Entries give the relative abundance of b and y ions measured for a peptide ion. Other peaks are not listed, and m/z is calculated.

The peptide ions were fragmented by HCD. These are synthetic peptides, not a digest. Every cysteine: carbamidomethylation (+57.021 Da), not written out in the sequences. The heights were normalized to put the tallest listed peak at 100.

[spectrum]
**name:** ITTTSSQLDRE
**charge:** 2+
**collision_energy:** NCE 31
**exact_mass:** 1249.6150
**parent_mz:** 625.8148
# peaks
148.0604 41 "y1";
215.1390 48 "b2";
304.1616 18 "y2";
419.1885 13 "y3";
518.7489 8 "y9++";
532.2725 24 "y4";
569.2728 6 "y10++";
591.2985 5 "b6";
660.3311 19 "y5";
719.3570 5 "b7";
747.3632 49 "y6";
834.3952 81 "y7";
935.4429 55 "y8";
1036.4906 100 "y9";
1137.5382 40 "y10"

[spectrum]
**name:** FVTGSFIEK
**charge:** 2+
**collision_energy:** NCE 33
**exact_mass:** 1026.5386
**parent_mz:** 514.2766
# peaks
147.1128 8 "y1";
247.1441 20 "b2";
276.1554 14 "y2";
348.1918 2 "b3";
389.2395 13 "y3";
405.2133 2 "b4";
536.3079 7 "y4";
623.3399 6 "y5";
680.3614 18 "y6";
781.4091 100 "y7";
880.4775 10 "y8"

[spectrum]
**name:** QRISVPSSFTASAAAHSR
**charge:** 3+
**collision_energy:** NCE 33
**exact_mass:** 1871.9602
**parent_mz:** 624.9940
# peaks
175.1190 22 "y1";
200.1086 4 "y3++";
262.1510 11 "y2";
271.1457 4 "y5++";
306.6642 5 "y6++";
341.2057 3 "b6++";
350.1803 14 "y7++";
385.6988 4 "y8++";
399.2099 15 "y3";
436.2227 12 "y9++";
470.2470 31 "y4";
485.2831 5 "b4";
541.2841 51 "y5";
552.2958 11 "b10++";
584.3515 90 "b5";
612.3212 41 "y6";
699.3533 100 "y7";
768.4363 18 "b7";
770.3904 90 "y8";
855.4683 53 "b8";
871.4380 46 "y9";
1002.5367 21 "b9";
1018.5065 13 "y10";
1103.5844 4 "b10"